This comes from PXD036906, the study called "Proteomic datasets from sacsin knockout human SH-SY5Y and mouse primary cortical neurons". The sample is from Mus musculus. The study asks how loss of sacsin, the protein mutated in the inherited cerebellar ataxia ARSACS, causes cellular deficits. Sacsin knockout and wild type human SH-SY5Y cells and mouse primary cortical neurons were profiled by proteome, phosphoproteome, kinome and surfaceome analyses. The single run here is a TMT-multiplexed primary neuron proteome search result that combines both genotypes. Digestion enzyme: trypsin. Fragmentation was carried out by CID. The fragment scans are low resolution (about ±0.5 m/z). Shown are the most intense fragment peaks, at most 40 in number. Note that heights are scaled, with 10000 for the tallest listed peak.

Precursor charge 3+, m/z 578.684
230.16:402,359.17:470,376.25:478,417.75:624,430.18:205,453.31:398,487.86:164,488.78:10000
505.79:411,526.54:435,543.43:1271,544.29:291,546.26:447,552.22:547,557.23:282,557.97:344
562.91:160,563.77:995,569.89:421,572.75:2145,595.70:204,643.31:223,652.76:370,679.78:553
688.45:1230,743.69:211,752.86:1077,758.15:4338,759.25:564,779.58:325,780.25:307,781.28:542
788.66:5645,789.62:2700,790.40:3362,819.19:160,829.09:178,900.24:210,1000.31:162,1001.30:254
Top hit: (tmt)-EANVDAATK(tmt)K(tmt) (confidence 99%)
Modified residues: a TMT 6/10/11-plex tag on the N-terminus, a TMT 6/10/11-plex tag on K9 and a TMT 6/10/11-plex tag on K10; Chemical formula: C67[13C]12H135N16[15N]3O23; Calculated mass: 1733.0292 Da; Share of listed intensity explained: 48%; Cleavages seen: 7 of 9; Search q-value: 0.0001; Protein: Ankyrin-3 (Ank3, G5E8K5); Protein positions: 80-89; Taxon: Mus musculus; Observed mass: 1733.030 Da; Stretches of unproven order: N3-V4
Fragment ions:
230.16:402 <none>,359.17:470 <none>,376.25:478 <y1>,417.75:624 <y3^2>,430.18:205 <b2>,453.31:398 <none>,487.86:164 <none>,488.78:10000 <y5^2>
505.79:411 <none>,526.54:435 <none>,543.43:1271 <none>,544.29:291 <none>,546.26:447 <y6^2>,552.22:547 <none>,557.23:282 <none>,557.97:344 <none>
562.91:160 <none>,563.77:995 <none>,569.89:421 <none>,572.75:2145 <precursor-H2O^3>,595.70:204 <none>,643.31:223 <b4>,652.76:370 <none>,679.78:553 <none>
688.45:1230 <y9^2>,743.69:211 <none>,752.86:1077 <none>,758.15:4338 <b5>,759.25:564 <b5 iso1>,779.58:325 <none>,780.25:307 <none>,781.28:542 <none>
788.66:5645 <none>,789.62:2700 <none>,790.40:3362 <none>,819.19:160 <none>,829.09:178 <none>,900.24:210 <b7>,1000.31:162 <none>,1001.30:254 <b8>